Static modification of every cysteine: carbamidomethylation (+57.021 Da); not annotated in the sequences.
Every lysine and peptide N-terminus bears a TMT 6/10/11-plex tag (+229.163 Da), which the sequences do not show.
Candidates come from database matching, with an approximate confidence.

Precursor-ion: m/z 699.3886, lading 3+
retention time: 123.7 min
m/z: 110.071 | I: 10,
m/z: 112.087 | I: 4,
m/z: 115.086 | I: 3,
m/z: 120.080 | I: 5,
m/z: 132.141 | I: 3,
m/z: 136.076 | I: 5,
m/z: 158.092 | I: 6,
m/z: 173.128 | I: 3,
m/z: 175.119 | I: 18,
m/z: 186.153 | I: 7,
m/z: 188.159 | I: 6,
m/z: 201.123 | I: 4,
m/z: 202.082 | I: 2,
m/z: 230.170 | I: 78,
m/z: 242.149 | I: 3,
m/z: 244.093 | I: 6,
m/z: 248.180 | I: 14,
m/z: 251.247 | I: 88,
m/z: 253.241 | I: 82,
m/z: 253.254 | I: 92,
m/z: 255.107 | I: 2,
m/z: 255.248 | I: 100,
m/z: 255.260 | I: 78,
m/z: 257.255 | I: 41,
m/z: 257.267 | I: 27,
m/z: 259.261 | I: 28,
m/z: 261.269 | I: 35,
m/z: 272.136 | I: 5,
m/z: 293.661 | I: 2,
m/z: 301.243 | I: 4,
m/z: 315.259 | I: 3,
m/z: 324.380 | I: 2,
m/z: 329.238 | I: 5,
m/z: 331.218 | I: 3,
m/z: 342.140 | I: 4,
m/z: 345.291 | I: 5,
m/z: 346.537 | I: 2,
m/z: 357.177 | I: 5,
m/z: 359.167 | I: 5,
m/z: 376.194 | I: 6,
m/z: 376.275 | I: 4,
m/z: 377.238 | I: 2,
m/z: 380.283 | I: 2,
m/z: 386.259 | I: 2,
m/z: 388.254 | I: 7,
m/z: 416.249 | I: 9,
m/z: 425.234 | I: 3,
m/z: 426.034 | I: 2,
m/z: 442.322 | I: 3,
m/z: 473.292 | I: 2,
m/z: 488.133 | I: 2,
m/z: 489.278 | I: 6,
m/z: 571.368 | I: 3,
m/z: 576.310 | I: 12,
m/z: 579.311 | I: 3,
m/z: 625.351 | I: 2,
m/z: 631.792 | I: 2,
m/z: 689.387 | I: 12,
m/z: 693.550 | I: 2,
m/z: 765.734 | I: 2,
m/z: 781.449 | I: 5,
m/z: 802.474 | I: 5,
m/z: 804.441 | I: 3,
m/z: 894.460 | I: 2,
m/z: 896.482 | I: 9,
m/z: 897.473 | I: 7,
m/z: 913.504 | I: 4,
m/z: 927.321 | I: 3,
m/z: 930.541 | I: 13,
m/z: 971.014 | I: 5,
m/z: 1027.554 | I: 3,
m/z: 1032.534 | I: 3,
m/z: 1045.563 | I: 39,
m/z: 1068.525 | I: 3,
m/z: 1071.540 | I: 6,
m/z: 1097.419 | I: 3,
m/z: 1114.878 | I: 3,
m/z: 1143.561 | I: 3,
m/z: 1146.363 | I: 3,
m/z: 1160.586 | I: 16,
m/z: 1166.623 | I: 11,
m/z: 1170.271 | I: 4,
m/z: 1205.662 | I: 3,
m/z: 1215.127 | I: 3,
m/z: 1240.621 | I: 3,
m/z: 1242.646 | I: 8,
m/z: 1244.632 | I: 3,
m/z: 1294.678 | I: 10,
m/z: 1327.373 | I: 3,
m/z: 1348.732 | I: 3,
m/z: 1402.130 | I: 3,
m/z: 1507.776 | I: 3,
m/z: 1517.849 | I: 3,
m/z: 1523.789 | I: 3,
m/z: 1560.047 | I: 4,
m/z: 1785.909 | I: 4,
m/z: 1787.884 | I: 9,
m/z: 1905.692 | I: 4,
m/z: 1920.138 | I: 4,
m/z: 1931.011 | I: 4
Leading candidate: WYKN(+0.98)DQLISISNR
How sure: secure
Other candidates: none
Elemental formula: C89[13C]8H152N22[15N]2O27
Intensity explained: 25%
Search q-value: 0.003
Protein match: Obscurin-RhoGEF (MGAL_10B050380, A0A8B6D3Z8)
Position in protein: 1623-1635
Species: Mytilus galloprovincialis
Measured neutral mass: 2095.144 Da
Residues the ladder does not order: S11-N12
Fragment annotation: R-17 immonium 112.087 | Y immonium 136.076 | y1-17 158.092 | y1 175.119 | tag ion 230.170 | y2-17 272.136 | y3-17 359.167 | y3 376.194 | a1 388.254 | b1 416.249 | y4 489.278 | y5 576.310 | b2 579.311 | y6 689.387 | y7 802.474 | b9(2+) 804.441 | y8-17 913.504 | y8 930.541 | y9-18 1027.554 | y9 1045.563 | y10-17 1143.561 | y10 1160.586 | b5 1166.623 | b6 1294.678 | y11 1517.849

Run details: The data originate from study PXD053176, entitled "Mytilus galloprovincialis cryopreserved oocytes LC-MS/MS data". Species: Mytilus galloprovincialis. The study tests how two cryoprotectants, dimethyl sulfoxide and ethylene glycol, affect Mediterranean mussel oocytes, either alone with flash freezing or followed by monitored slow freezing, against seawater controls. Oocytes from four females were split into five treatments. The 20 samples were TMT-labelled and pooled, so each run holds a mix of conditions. Recorded for this sample: material: oocytes; multiplexed conditions: seawater control, DMSO 1.5 M, ethylene glycol 1.5 M, each cryoprotectant with flash freezing or monitored slow freezing; fraction: 7. Protein digestion was performed with trypsin. What were the spectra measured on? LTQ Orbitrap Elite.